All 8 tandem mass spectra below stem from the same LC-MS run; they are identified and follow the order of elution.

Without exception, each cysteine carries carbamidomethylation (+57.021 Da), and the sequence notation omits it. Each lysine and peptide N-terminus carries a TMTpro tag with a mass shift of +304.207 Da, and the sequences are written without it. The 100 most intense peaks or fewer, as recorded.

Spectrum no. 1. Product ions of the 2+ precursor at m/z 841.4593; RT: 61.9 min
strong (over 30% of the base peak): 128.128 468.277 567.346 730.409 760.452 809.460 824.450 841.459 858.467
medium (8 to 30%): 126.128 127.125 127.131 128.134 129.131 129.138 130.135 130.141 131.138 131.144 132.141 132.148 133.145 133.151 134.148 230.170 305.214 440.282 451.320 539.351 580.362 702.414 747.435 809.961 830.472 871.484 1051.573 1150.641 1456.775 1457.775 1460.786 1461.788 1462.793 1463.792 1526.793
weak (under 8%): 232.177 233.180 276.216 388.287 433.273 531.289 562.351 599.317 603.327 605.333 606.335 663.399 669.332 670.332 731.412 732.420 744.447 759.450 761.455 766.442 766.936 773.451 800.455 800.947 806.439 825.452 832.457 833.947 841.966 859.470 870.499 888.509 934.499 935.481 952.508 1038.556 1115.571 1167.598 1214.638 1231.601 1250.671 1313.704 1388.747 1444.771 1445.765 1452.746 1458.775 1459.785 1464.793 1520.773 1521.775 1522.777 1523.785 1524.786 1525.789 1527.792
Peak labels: 451.32 = y1 +K; 580.36 = y2 +E; 824.45 = y4 +PM(ox); 952.51 = y5 +Q; 1115.57 = y6 +Y; 1214.64 = y7 +V; 468.28 = b1 +Y; 567.35 = b2 +V; 730.41 = b3 +Y; 858.47 = b4 +Q; 1231.60 = b7 +PM(ox)E; 562.35 = y2-H2O; 663.40 = y3-CH4SO; 760.45 = y4-CH4SO; 806.44 = y4-H2O; 888.51 = y5-CH4SO; 934.50 = y5-H2O; 935.48 = y5-NH3; 1051.57 = y6-CH4SO; 1150.64 = y7-CH4SO; 1038.56 = b6-CH4SO; 1167.60 = b7-CH4SO; 440.28 = a1; 539.35 = a2; 702.41 = a3; 830.47 = a4; 809.46 = precursor-CH4SO++; 832.46 = precursor-H2O++; 841.46 = precursor++; 305.21 = cleaved tag; 126.13 = tag reporter; 127.13 = tag reporter; 127.13 = tag reporter; 128.13 = tag reporter; 128.13 = tag reporter; 129.13 = tag reporter; 129.14 = tag reporter; 130.14 = tag reporter; 130.14 = tag reporter; 131.14 = tag reporter; 131.14 = tag reporter; 132.14 = tag reporter; 132.15 = tag reporter; 133.15 = tag reporter; 133.15 = tag reporter; 134.15 = tag reporter; 731.41 = b3 isotope; 761.46 = y4-CH4SO isotope; 809.96 = precursor-CH4SO++ isotope; 825.45 = y4 isotope; 841.97 = precursor++ isotope; 859.47 = b4 isotope
Call: YVYQPM(ox)EK, probability 0.99
Backbone bonds with an ion: 6 of 7 | Order taken from the database: P5-M6

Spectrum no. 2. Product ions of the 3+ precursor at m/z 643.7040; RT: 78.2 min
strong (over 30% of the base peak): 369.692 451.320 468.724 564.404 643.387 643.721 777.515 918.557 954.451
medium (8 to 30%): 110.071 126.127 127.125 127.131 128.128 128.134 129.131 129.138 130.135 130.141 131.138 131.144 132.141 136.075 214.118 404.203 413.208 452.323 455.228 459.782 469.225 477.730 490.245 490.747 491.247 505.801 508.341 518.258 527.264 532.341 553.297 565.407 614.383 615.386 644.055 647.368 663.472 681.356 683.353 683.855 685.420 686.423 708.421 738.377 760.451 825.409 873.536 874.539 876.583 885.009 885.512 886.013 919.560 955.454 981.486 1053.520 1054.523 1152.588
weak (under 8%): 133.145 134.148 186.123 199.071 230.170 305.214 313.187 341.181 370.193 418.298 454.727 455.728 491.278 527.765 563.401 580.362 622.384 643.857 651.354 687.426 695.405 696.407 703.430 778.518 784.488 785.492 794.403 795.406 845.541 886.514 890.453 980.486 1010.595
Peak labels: 451.32 = y1 +K; 564.40 = y2 +L; 663.47 = y3 +V; 777.52 = y4 +N; 876.58 = y5 +V; 553.30 = b2 +TM(ox); 681.36 = b3 +Q; 738.38 = b4 +G; 825.41 = b5 +S; 954.45 = b6 +E; 1053.52 = b7 +V; 1152.59 = b8 +V; 890.45 = b6-CH4SO; 313.19 = internal-VVN; 305.21 = cleaved tag; 126.13 = tag reporter; 127.13 = tag reporter; 127.13 = tag reporter; 128.13 = tag reporter; 128.13 = tag reporter; 129.13 = tag reporter; 129.14 = tag reporter; 130.14 = tag reporter; 130.14 = tag reporter; 131.14 = tag reporter; 131.14 = tag reporter; 132.14 = tag reporter; 133.15 = tag reporter; 134.15 = tag reporter; 452.32 = y1 isotope; 565.41 = y2 isotope; 778.52 = y4 isotope; 955.45 = b6 isotope; 1054.52 = b7 isotope
Call: TM(ox)QGSEVVNVLK, probability 0.99
Backbone bonds with an ion: 10 of 11 | Order taken from the database: T1-M2

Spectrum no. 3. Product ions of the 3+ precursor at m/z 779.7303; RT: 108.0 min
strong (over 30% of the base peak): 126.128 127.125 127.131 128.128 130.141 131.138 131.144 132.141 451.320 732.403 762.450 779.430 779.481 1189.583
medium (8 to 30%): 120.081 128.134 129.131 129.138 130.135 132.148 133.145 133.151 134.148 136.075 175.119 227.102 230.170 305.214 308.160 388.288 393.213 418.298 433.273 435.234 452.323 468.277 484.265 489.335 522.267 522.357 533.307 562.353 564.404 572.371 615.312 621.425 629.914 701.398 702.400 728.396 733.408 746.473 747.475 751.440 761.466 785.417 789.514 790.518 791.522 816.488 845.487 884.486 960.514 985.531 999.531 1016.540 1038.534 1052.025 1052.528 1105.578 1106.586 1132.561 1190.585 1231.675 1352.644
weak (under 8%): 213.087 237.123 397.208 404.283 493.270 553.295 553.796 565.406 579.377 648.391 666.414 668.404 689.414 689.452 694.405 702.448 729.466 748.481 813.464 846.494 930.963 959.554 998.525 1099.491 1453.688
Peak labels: 175.12 = y1 +R; 435.23 = y3 +PY; 522.27 = y4 +S; 732.40 = y6 +PL; 845.49 = y7 +I; 960.51 = y8 +D; 1132.56 = y10 +GD; 1189.58 = y11 +G; 1352.64 = y12 +Y; 1453.69 = y13 +T; 468.28 = b1 +Y; 615.31 = b2 +M(ox); 728.40 = b3 +I; 785.42 = b4 +G; 884.49 = b5 +V; 985.53 = b6 +T; 136.08 = Imm-Y; 305.21 = cleaved tag; 126.13 = tag reporter; 127.13 = tag reporter; 127.13 = tag reporter; 128.13 = tag reporter; 128.13 = tag reporter; 129.13 = tag reporter; 129.14 = tag reporter; 130.14 = tag reporter; 130.14 = tag reporter; 131.14 = tag reporter; 131.14 = tag reporter; 132.14 = tag reporter; 132.15 = tag reporter; 133.15 = tag reporter; 133.15 = tag reporter; 134.15 = tag reporter; 733.41 = y6 isotope; 846.49 = y7 isotope; 1190.59 = y11 isotope
Call: YM(ox)IGVTYGGDDIPLSPYR, probability 0.99
Backbone bonds with an ion: 14 of 17 | Order taken from the database: G9-D10, P13-L14, P16-Y17

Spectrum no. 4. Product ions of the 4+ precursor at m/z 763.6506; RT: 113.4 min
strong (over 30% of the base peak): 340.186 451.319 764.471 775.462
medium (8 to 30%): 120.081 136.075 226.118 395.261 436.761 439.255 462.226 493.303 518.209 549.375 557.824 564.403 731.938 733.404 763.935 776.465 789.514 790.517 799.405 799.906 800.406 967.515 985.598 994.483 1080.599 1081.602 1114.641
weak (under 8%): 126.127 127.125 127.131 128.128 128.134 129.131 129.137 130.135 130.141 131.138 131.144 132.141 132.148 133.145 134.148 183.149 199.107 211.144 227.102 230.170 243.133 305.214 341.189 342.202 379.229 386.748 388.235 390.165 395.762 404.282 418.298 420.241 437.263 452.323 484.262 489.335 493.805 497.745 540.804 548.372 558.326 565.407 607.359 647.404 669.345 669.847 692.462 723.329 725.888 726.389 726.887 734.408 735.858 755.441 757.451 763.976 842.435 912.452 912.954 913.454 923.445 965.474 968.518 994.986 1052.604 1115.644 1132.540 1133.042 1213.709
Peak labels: 451.32 = y1 +K; 564.40 = y2 +I; 692.46 = y3 +Q; 789.51 = y4 +P; 395.26 = y4++; 420.24 = b1 +D; 733.40 = b4 +IAE; 967.52 = b6 +PH; 484.26 = b6++; 1080.60 = b7 +I; 540.80 = b7++; 669.35 = b9++ +PC; 725.89 = b10++ +L; 799.41 = b11++ +M(ox); 912.45 = b13++ +PE; 386.75 = y4-NH3++; 1052.60 = a7; 390.17 = internal-PEY; 518.21 = internal-PCLM(ox); 120.08 = Imm-F; 136.08 = Imm-Y; 305.21 = cleaved tag; 126.13 = tag reporter; 127.13 = tag reporter; 127.13 = tag reporter; 128.13 = tag reporter; 128.13 = tag reporter; 129.13 = tag reporter; 129.14 = tag reporter; 130.14 = tag reporter; 130.14 = tag reporter; 131.14 = tag reporter; 131.14 = tag reporter; 132.14 = tag reporter; 132.15 = tag reporter; 133.15 = tag reporter; 134.15 = tag reporter; 395.76 = y4++ isotope; 452.32 = y1 isotope; 565.41 = y2 isotope; 669.85 = b9++ isotope; 726.39 = b10++ isotope; 726.89 = b10++ 2nd isotope; 734.41 = b4 isotope; 790.52 = y4 isotope; 799.91 = b11++ isotope; 800.41 = b11++ 2nd isotope; 912.95 = b13++ isotope; 913.45 = b13++ 2nd isotope; 968.52 = b6 isotope; 1081.60 = b7 isotope
Call: DIAEPHIPCLM(ox)PEYFEPQIK, probability 0.99
Backbone bonds with an ion: 12 of 19 | Order taken from the database: I2-E4, P5-H6, P8-C9, P12-E13, Y14-E16

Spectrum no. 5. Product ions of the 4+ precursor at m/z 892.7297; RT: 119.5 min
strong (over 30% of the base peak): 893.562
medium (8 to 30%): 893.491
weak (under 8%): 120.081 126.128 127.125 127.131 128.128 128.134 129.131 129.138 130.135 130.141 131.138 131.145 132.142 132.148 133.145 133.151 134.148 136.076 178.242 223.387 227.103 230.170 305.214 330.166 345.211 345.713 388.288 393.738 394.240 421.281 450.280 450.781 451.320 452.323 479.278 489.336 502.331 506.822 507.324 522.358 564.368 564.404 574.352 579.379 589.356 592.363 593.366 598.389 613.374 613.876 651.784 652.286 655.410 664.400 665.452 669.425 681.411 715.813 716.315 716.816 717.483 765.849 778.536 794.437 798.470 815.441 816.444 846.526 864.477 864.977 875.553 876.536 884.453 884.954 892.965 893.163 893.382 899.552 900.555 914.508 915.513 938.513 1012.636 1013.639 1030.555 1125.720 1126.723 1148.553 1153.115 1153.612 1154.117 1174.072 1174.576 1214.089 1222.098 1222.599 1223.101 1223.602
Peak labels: 451.32 = y1 +K; 598.39 = y2 +F; 655.41 = y3 +G; 815.44 = y4 +C; 914.51 = y5 +V; 1222.10 = y19++; 1030.56 = y25+++; 479.28 = b2 +SS; 592.36 = b3 +L; 899.55 = b6 +PPL; 1012.64 = b7 +L; 1125.72 = b8 +I; 574.35 = b3-H2O; 564.37 = a3; 421.28 = internal-LPPL; 120.08 = Imm-F; 305.21 = cleaved tag; 126.13 = tag reporter; 127.13 = tag reporter; 127.13 = tag reporter; 128.13 = tag reporter; 128.13 = tag reporter; 129.13 = tag reporter; 129.14 = tag reporter; 130.14 = tag reporter; 130.14 = tag reporter; 131.14 = tag reporter; 131.15 = tag reporter; 132.14 = tag reporter; 132.15 = tag reporter; 133.15 = tag reporter; 133.15 = tag reporter; 134.15 = tag reporter; 452.32 = y1 isotope; 593.37 = b3 isotope; 816.44 = y4 isotope; 900.56 = b6 isotope; 915.51 = y5 isotope; 1013.64 = b7 isotope; 1126.72 = b8 isotope
Call: SSLPPLLIPPSENLGPHEEDQVVCGFK, probability 0.90
Backbone bonds with an ion: 10 of 26 | Order taken from the database: S1-S2, P4-L6, P9-V22

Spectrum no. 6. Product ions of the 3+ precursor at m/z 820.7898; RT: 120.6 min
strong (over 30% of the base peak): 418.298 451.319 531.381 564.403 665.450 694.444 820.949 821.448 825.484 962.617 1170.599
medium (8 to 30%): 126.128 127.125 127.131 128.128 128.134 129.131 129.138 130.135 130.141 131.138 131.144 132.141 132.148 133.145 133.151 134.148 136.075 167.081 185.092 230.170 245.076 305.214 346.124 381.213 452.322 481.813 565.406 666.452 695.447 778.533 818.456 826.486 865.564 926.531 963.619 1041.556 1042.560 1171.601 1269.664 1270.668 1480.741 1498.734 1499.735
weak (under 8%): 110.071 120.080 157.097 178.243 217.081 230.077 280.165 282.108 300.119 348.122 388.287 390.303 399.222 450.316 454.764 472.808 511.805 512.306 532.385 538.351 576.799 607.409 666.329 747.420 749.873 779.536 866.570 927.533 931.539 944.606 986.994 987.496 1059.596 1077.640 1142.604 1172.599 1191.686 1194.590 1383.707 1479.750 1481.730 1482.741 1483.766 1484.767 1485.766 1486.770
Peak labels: 451.32 = y1 +K; 564.40 = y2 +I; 665.45 = y3 +T; 778.53 = y4 +L; 865.56 = y5 +S; 962.62 = y6 +P; 481.81 = y6++; 1077.64 = y7 +D; 1191.69 = y8 +N; 418.30 = b1 +I; 531.38 = b2 +L; 694.44 = b3 +Y; 825.48 = b4 +M; 926.53 = b5 +T; 1041.56 = b6 +D; 1170.60 = b7 +E; 1269.66 = b8 +V; 1383.71 = b9 +N; 1498.73 = b10 +D; 944.61 = y6-H2O; 472.81 = y6-H2O++; 390.30 = a1; 1142.60 = a7; 157.10 = internal-PS-CO; 167.08 = internal-PS-H2O; 185.09 = internal-PS; 217.08 = internal-TD; 230.08 = internal-ND; 245.08 = internal-DE; 282.11 = internal-DPS-H2O; 300.12 = internal-DPS; 346.12 = internal-TDE; 348.12 = internal-MTD; 399.22 = internal-PSLT; 512.31 = internal-PSLTI; 136.08 = Imm-Y; 305.21 = cleaved tag; 126.13 = tag reporter; 127.13 = tag reporter; 127.13 = tag reporter; 128.13 = tag reporter; 128.13 = tag reporter; 129.13 = tag reporter; 129.14 = tag reporter; 130.14 = tag reporter; 130.14 = tag reporter; 131.14 = tag reporter; 131.14 = tag reporter; 132.14 = tag reporter; 132.15 = tag reporter; 133.15 = tag reporter; 133.15 = tag reporter; 134.15 = tag reporter; 452.32 = y1 isotope; 532.39 = b2 isotope; 565.41 = y2 isotope; 666.45 = y3 isotope; 695.45 = b3 isotope; 779.54 = y4 isotope; 826.49 = b4 isotope; 866.57 = y5 isotope; 927.53 = b5 isotope; 963.62 = y6 isotope; 1042.56 = b6 isotope; 1171.60 = b7 isotope; 1172.60 = b7 2nd isotope; 1270.67 = b8 isotope; 1499.74 = b10 isotope
Call: ILYMTDEVNDPSLTIK, probability 0.99
Backbone bonds with an ion: 15 of 15 | Order taken from the database: none

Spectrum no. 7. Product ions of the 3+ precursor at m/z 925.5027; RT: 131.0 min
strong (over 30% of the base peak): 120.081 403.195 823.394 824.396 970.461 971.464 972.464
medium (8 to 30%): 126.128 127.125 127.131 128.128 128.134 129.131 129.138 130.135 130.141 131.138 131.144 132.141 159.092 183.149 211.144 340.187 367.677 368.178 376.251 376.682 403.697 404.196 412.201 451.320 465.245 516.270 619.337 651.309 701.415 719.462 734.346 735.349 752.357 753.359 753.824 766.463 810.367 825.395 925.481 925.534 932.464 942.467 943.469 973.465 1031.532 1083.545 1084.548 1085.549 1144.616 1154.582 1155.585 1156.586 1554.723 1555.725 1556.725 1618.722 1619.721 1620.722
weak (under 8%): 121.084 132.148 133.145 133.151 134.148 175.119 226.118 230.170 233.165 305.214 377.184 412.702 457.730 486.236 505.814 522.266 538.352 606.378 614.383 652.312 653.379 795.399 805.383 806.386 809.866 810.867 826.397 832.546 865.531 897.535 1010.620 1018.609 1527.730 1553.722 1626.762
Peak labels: 451.32 = y1 +K; 538.35 = y2 +S; 653.38 = y3 +D; 766.46 = y4 +L; 865.53 = y5 +V; 376.25 = b1 +A; 701.42 = b4 +PEV; 897.54 = b6 +PV; 1010.62 = b7 +I; 120.08 = Imm-F; 305.21 = cleaved tag; 126.13 = tag reporter; 127.13 = tag reporter; 127.13 = tag reporter; 128.13 = tag reporter; 128.13 = tag reporter; 129.13 = tag reporter; 129.14 = tag reporter; 130.14 = tag reporter; 130.14 = tag reporter; 131.14 = tag reporter; 131.14 = tag reporter; 132.14 = tag reporter; 132.15 = tag reporter; 133.15 = tag reporter; 133.15 = tag reporter; 134.15 = tag reporter; 121.08 = Imm-F isotope
Call: APEVPVISGAFCYDVVLDSK, probability 0.90
Backbone bonds with an ion: 9 of 19 | Order taken from the database: P2-V4, P5-V6, S8-V15

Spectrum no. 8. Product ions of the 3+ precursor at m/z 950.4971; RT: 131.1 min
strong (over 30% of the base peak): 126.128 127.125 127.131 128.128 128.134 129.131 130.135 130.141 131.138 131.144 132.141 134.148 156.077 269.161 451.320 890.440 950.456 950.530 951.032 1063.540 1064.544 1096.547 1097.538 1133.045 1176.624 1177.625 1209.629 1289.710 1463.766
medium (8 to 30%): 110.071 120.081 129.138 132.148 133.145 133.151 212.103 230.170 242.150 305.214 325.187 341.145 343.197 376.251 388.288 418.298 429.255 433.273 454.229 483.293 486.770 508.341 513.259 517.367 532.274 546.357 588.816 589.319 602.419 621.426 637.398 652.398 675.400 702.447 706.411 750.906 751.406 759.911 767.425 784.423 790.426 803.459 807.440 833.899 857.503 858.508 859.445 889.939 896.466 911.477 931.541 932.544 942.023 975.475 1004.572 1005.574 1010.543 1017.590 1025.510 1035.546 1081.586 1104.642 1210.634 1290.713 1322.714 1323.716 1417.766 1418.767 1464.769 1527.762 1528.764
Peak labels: 975.48 = y8; 1527.76 = y13; 652.40 = b3 +FSL; 767.43 = b4 +D; 896.47 = b5 +E; 1025.51 = b6 +E; 1096.55 = b7 +A; 1209.63 = b8 +I; 1322.71 = b9 +L; 911.48 = y8-CH4SO; 1010.54 = y9-CH4SO; 1463.77 = y13-CH4SO; 120.08 = Imm-F; 305.21 = cleaved tag; 126.13 = tag reporter; 127.13 = tag reporter; 127.13 = tag reporter; 128.13 = tag reporter; 128.13 = tag reporter; 129.13 = tag reporter; 129.14 = tag reporter; 130.14 = tag reporter; 130.14 = tag reporter; 131.14 = tag reporter; 131.14 = tag reporter; 132.14 = tag reporter; 132.15 = tag reporter; 133.15 = tag reporter; 133.15 = tag reporter; 134.15 = tag reporter; 1210.63 = b8 isotope; 1323.72 = b9 isotope; 1464.77 = y13-CH4SO isotope; 1528.76 = y13 isotope
Call: FSLDEEAILPDQIVCSPVPM(ox)LR, probability 0.90
Backbone bonds with an ion: 8 of 21 | Order taken from the database: F1-L3, P10-V14, C15-R22

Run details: The sample comes from Homo sapiens. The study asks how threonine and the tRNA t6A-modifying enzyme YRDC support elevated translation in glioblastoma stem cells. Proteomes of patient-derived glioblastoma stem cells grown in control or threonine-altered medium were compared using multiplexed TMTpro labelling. Cell pellets lysed in NP-40 buffer with protease and phosphatase inhibitors; 50 µg protein trypsin-digested, TMTpro labelled, fractionated, and analysed on an Orbitrap Fusion Lumos with MS2 acquisition. Sample conditions: strain: GSC456; material: glioblastoma stem cells; health: glioblastoma; fraction: 04. Proteolysis: trypsin. Instrument: Orbitrap Fusion Lumos, HCD.